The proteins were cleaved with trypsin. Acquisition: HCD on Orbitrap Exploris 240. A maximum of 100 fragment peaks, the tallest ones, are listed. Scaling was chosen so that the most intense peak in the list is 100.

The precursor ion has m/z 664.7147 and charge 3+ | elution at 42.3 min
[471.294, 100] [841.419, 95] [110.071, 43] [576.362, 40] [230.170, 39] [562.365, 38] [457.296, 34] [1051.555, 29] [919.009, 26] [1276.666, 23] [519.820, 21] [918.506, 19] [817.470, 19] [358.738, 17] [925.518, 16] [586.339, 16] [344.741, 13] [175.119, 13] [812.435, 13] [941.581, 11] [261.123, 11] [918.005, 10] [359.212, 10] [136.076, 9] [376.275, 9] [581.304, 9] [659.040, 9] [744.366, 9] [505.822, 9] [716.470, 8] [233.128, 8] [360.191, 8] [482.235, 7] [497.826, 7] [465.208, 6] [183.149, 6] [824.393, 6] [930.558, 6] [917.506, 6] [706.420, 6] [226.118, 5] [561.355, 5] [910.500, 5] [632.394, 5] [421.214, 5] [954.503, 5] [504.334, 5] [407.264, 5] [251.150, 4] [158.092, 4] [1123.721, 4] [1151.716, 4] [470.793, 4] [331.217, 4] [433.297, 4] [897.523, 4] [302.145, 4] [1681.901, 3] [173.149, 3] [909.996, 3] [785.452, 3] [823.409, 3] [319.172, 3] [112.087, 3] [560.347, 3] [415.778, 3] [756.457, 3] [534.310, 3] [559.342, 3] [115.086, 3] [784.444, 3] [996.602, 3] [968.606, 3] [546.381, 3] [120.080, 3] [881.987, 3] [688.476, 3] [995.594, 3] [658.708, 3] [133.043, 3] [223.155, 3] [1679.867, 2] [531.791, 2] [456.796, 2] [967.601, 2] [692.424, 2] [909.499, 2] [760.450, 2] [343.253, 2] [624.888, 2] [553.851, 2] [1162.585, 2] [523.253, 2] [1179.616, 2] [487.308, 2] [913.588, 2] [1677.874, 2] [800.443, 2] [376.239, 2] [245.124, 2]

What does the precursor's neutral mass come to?
Using (m/z − 1.00728) × 3, the mass is 1991.122 Da.

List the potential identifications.
* (+229.16)-EK(+229.16)PQPIPYVYGSR	0.99

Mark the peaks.
Imm-R-NH3 112.087, Imm-Y 136.076, y1-NH3 158.092, y1 175.119, internal-PQ 226.118, cleaved tag 230.170, internal-PY-CO 233.128, y2-NH3 245.124, internal-PY 261.123, y3-NH3 302.145, y3 319.172, a1 331.217, b2^2 358.738, b1 359.212, internal-PYV 360.191, b3^2 407.264, y7^2 421.214, y4-NH3 465.208, b4^2 471.294, y4 482.235, b5^2 519.820, internal-PYVY 523.253, b6^2 576.362, y5 581.304, b7^2 624.888, precursor-H2O^3 658.708, precursor-NH3^3 659.040, a2 688.476, b8^2 706.420, b2 716.470, y6 744.366, y12^2 817.470, y7-H2O 823.409, y7-NH3 824.393, y7 841.419, a4 913.588, b4 941.581, y8 954.503, y9 1051.555, a6 1123.721, b6 1151.716, y10-NH3 1162.585, y10 1179.616, y11 1276.666

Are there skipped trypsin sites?
No site was missed.

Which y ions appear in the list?
y1, y3, y4, y5, y6, y7, y8, y9, y10, y11 and y12.

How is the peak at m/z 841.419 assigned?
m/z 841.419 is labelled y7, which refers to the last 7 residues (PYVYGSR), charge 1+.

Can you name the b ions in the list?
b1, b2, b3, b4, b5, b6, b7 and b8.